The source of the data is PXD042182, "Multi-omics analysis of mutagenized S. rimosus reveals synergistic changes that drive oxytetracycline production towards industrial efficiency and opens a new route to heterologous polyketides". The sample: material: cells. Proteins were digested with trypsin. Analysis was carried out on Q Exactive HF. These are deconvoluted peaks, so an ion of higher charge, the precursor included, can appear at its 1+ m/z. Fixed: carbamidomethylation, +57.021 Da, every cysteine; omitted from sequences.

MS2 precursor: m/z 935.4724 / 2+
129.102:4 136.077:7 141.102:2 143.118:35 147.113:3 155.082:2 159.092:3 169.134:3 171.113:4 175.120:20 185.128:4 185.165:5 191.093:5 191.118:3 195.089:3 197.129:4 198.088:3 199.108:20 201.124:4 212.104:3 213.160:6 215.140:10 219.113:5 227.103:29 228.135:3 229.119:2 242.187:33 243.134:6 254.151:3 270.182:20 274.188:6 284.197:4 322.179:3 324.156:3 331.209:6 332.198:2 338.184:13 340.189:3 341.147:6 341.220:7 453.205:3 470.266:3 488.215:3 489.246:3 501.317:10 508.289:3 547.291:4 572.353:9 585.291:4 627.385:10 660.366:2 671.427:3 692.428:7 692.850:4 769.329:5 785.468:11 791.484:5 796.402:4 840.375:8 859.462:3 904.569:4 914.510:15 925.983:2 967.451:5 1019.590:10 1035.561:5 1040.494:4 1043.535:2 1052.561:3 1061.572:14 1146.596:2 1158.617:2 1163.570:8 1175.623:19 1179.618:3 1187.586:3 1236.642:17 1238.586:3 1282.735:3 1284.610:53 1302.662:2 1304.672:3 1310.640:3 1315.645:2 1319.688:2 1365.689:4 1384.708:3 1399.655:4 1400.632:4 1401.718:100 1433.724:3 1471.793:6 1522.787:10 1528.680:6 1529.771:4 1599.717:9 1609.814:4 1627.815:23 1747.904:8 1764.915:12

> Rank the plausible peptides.
1) ELPEPENFENVAGLGVR	99%

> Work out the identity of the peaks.
175.12 = y1+, 215.14 = a2+, 228.14 = internal-VAG, 243.13 = b2+, 270.18 = internal-LGV, 274.19 = y2+, 322.18 = b3-H2O+, 324.16 = internal-PEP, 331.21 = y3+, 340.19 = b3+, 341.15 = internal-PEN, 341.22 = internal-VAGL, 488.22 = internal-PENF, 501.32 = y5+, 572.35 = y6+, 671.43 = y7+, 692.85 = y13-NH3++, 785.47 = y8+, 914.51 = y9+, 1061.57 = y10+, 1175.62 = y11+, 1304.67 = y12+, 1384.71 = y13-NH3+, 1401.72 = y13+, 1609.81 = y15-H2O+, 1627.82 = y15+

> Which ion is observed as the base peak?
The ion y13+ accounts for m/z 1401.718: the last 13 residues (PENFENVAGLGVR), charge 1+.